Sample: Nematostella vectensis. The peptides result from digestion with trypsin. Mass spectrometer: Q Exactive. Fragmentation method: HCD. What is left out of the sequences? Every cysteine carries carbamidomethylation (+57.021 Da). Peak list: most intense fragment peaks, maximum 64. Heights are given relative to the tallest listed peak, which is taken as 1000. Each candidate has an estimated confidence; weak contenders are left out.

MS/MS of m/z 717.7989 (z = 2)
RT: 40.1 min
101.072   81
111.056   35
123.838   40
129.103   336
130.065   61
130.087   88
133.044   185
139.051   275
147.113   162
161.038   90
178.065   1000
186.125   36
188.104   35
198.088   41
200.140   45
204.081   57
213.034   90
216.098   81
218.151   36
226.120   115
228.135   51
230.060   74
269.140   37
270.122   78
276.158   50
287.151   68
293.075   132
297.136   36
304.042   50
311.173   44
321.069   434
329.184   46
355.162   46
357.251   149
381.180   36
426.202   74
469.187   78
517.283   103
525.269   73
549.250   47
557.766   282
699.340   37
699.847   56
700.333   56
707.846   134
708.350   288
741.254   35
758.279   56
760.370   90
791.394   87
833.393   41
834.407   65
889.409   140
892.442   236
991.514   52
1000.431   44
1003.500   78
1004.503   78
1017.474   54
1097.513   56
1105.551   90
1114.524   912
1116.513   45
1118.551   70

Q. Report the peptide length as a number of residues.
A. Residues: 11.

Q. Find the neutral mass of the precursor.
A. Mass (neutral) 1433.583 Da, computed as (m/z − 1.00728) × 2.

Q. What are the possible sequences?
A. CCPQENECPLK
Confidence: 99%

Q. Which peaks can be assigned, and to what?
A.
101.072	immonium Q
129.103	y1-H2O+
130.087	y1-NH3+
133.044	a1+
147.113	y1+
293.075	a2+
321.069	b2+
355.162	PQE internal
357.251	y3+
517.283	y4+
549.250	y9-NH3++
557.766	y9++
758.279	PQENEC internal
760.370	y6+
889.409	y7+
1017.474	y8+
1114.524	y9+